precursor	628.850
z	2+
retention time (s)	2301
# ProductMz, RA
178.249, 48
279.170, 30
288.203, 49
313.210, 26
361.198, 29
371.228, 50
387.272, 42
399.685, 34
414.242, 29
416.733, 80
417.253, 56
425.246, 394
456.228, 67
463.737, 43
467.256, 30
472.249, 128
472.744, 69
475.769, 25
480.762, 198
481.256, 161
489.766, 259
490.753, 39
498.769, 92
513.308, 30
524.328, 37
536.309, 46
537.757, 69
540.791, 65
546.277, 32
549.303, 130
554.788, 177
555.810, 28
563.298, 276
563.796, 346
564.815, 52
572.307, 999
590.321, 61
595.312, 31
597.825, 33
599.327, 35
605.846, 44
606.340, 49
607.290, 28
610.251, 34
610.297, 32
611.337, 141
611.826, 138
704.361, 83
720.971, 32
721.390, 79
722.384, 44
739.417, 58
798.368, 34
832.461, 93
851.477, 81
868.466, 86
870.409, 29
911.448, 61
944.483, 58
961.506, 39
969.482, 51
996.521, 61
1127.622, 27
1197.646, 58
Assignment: RRFFNKEFL
Match confidence: 98%
Modified residues: none
Bonds covered: 5 of 8
From protein: Cytosolic phospholipase A2 (PLA2G4A, P47712)
Location: 736-744
Measured neutral mass: 1255.685 Da
Residues the ladder does not order: F3-N5
Fragment matches: 279.170 -> y2 | 313.210 -> b2 | 361.198 -> b5^2 | 416.733 -> b6-17^2 | 425.246 -> b6^2 | 472.744 -> y7^2 | 480.762 -> b7-18^2 | 481.256 -> b7-17^2 | 489.766 -> b7^2 | 536.309 -> y4 | 554.788 -> b8-17^2 | 563.298 -> b8^2 | 563.796 -> b8^2+i | 590.321 -> b4-17 | 704.361 -> b5-17 | 721.390 -> b5 | 832.461 -> b6-17 | 944.483 -> y7 | 961.506 -> b7-17

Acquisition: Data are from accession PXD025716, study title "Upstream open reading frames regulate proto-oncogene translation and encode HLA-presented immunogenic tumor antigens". In terms of species, the sample is from Homo sapiens. Experimental condition: material: CD34-enriched hematopoietic progenitor cells from mobilized blood; clinical group: benign (no hematological malignancy); extract: HLA class I peptides (W6/32 immunoaffinity); method: nano-LC-MS/MS, Orbitrap Fusion Lumos, CID, positive. Prep note: protease digestion skipped. Note that fragmentation was by CID.